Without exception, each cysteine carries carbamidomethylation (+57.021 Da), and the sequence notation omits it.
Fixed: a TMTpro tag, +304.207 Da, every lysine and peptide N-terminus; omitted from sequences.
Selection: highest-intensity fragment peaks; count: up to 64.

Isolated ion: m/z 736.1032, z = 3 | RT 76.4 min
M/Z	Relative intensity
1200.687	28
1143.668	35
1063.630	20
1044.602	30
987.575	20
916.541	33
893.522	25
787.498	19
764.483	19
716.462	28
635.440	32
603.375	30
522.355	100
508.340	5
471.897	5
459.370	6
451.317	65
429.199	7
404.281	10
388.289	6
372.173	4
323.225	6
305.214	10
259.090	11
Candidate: VAGALAEAGVGLEEIAK
Certainty: 99%
Modified residues: only the fixed ones
Mass error: +0.5 ppm
Intensity explained: 95%
Source protein: Triokinase/FMN cyclase (TKFC, Q3LXA3)
Measured neutral mass: 2205.288 Da
Order not shown by the fragments: A2-A4
Peak identities:
y1: 451.317
y2: 522.355
y3: 635.440
y4: 764.483
y5: 893.522
y7: 1063.630
b1: 404.281
b4: 603.375
b5: 716.462
b6: 787.498
b7: 916.541
b8: 987.575
b9: 1044.602
b10: 1143.668
b11: 1200.687
int(EE): 259.090
int(LEE): 372.173
int(GLEE): 429.199
tag ion: 305.214

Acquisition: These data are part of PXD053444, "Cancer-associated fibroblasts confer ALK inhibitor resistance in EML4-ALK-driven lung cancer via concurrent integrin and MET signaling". This sample is of Homo sapiens origin. Digest: trypsin. MS/MS acquired on Q Exactive.